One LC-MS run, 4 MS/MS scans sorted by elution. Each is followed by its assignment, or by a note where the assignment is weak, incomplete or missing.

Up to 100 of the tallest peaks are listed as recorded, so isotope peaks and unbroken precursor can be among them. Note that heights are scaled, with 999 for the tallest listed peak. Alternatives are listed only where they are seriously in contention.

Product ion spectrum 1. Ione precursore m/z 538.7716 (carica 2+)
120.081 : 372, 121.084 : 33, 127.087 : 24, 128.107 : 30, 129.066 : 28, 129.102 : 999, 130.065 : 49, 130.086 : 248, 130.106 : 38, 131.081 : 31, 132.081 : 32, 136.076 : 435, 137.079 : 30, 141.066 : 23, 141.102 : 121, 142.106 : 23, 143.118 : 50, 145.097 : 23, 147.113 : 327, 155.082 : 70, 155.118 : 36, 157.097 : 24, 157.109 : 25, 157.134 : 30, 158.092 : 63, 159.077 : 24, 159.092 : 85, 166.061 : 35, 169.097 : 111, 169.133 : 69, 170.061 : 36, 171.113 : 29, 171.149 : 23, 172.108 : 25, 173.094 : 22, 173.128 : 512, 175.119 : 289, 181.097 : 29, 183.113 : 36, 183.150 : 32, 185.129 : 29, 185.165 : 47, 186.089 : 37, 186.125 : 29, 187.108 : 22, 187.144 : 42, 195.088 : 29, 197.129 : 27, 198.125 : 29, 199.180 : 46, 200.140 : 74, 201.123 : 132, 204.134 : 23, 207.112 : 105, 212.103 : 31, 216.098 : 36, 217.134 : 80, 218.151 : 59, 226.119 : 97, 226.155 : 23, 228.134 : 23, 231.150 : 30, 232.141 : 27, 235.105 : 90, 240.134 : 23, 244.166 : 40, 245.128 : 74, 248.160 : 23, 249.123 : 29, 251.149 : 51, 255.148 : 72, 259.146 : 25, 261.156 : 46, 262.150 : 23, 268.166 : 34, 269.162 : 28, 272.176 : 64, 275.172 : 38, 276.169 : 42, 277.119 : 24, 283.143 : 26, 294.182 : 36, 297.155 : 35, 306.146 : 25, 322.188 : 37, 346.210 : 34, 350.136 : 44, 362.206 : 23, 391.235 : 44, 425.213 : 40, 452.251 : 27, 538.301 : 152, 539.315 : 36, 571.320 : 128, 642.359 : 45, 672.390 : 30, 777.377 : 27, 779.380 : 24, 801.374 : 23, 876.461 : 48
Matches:
1. KGNSGEVETR | uncertain, 40%
Assigned peaks:
- 175.119: y1 +R
- 276.169: y2 +T
- 777.377: y7
- 186.125: b2 +KG
- 801.374: b8
- 157.109: y1-H2O
- 158.092: y1-NH3
- 259.146: y2-NH3
- 169.097: b2-NH3
- 283.143: b3-NH3
- 272.176: a3

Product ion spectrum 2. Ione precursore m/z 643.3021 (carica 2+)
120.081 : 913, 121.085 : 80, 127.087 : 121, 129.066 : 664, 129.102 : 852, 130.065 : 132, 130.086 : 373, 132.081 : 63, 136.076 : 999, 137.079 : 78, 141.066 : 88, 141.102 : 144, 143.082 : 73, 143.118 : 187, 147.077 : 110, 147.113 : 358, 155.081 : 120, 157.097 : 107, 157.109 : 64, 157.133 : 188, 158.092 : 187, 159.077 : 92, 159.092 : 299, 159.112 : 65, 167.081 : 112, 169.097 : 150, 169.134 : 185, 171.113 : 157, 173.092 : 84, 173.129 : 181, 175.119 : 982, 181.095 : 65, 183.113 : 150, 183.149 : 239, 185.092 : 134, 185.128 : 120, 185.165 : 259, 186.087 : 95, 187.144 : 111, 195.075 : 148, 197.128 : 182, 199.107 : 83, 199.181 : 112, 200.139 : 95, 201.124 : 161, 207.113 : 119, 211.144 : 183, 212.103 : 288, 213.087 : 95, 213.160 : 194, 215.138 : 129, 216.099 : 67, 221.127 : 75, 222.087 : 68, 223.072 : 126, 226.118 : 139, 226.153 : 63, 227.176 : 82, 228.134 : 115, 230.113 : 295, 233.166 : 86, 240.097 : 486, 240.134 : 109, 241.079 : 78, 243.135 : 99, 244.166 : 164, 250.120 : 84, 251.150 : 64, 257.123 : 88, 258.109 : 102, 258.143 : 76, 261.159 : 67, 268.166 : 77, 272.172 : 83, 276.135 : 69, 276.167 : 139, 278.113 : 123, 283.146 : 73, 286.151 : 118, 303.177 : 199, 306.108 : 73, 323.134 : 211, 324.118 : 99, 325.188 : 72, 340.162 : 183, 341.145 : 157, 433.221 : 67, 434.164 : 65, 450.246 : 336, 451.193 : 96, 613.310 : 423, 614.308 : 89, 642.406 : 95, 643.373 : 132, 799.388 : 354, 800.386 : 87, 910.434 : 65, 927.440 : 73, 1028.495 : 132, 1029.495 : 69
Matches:
1. EQTQWYFQR | secure, 99%
Assigned peaks:
- 175.119: y1 +R
- 303.177: y2 +Q
- 450.246: y3 +F
- 613.310: y4 +Y
- 799.388: y5 +W
- 927.440: y6 +Q
- 1028.495: y7 +T
- 258.109: b2 +EQ
- 157.109: y1-H2O
- 158.092: y1-NH3
- 286.151: y2-NH3
- 433.221: y3-NH3
- 240.097: b2-H2O
- 241.079: b2-NH3
- 341.145: b3-H2O
- 230.113: a2
- 120.081: imm. F
- 136.076: imm. Y
- 159.092: imm. W
- 121.085: imm. F iso1
- 137.079: imm. Y iso1
- 614.308: y4 iso1
- 800.386: y5 iso1
- 1029.495: y7 iso1

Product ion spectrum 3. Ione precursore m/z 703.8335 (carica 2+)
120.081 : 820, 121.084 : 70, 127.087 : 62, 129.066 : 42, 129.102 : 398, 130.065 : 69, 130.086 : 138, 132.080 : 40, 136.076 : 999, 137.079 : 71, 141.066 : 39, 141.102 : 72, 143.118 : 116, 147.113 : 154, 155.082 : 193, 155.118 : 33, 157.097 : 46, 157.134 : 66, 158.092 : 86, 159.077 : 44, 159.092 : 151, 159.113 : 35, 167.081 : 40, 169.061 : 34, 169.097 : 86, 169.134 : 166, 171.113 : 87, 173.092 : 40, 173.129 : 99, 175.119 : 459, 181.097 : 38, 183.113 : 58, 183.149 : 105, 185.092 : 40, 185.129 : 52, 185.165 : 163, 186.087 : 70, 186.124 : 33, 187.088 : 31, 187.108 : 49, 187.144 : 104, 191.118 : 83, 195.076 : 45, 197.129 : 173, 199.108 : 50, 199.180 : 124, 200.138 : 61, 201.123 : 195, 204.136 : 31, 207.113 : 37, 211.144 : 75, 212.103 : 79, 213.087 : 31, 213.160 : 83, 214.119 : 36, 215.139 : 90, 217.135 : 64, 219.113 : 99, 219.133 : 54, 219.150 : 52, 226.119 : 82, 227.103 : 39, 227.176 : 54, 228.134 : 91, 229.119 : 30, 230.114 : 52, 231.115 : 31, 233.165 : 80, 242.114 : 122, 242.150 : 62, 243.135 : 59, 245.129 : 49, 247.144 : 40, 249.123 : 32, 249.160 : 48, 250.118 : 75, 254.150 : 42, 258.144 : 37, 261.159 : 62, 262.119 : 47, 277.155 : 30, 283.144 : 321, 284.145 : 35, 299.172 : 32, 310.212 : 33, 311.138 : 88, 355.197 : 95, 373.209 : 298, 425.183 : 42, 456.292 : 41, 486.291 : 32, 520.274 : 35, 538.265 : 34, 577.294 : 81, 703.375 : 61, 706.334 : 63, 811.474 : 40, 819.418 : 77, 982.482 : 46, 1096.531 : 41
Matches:
1. YFNYLESSIDR | probable, 90%
Assigned peaks:
- 175.119: y1 +R
- 577.294: y5
- 706.334: y6 +E
- 819.418: y7 +L
- 982.482: y8 +Y
- 1096.531: y9 +N
- 311.138: b2 +YF
- 425.183: b3 +N
- 158.092: y1-NH3
- 283.144: a2
- 538.265: internal-FNYL
- 120.081: imm. F
- 136.076: imm. Y
- 121.084: imm. F iso1
- 137.079: imm. Y iso1
- 284.145: a2 iso1

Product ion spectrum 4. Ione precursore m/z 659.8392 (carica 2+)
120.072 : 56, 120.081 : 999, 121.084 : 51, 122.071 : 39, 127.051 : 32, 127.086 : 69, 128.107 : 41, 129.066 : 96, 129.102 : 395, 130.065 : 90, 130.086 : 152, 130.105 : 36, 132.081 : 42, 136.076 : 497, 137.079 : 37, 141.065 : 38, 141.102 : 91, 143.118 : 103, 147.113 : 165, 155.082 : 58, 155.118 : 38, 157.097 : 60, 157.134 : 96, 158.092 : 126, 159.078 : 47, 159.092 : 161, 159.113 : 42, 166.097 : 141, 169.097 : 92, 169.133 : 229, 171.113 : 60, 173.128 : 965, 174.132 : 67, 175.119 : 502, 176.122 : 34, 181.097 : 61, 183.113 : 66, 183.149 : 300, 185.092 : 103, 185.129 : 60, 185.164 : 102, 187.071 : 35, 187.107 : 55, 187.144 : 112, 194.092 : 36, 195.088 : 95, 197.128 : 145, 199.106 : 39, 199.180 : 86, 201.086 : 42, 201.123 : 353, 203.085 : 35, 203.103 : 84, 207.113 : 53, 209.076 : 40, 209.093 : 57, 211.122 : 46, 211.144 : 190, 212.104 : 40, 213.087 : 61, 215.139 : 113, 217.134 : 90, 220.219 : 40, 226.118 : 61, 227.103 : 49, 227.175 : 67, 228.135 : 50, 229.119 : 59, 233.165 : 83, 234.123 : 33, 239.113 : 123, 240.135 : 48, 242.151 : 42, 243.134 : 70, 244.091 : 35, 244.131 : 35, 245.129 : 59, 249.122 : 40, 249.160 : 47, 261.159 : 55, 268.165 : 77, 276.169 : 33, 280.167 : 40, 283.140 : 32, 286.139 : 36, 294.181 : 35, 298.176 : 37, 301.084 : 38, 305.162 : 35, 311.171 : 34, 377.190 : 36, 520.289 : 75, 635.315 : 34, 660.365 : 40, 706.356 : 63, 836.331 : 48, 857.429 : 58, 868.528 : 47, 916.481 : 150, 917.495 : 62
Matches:
1. SLTDPVADMLTR | outside chance, 35%
Assigned peaks:
- 175.119: y1 +R
- 276.169: y2 +T
- 520.289: y4 +ML
- 635.315: y5 +D
- 706.356: y6 +A
- 201.123: b2 +SL
- 158.092: y1-NH3
- 183.113: b2-H2O
- 173.128: a2
- 268.165: internal-PVA
- 286.139: internal-VAD
- 174.132: a2 iso1
- 176.122: y1 iso1

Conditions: Bead-beating in TEAB/NaDOC/B-PER, TCA precipitation, urea, DTT/IAA, trypsin digestion, HLB SPE; nanoLC C18 150-min gradient on Q Exactive Plus, DDA top10 HCD. Conditions of this sample: organism: wastewater treatment plant microbial community; extract: total protein, tryptic peptides. Peptides were generated by digestion with trypsin. Spectra were acquired by HCD fragmentation; the instrument was Q Exactive Plus.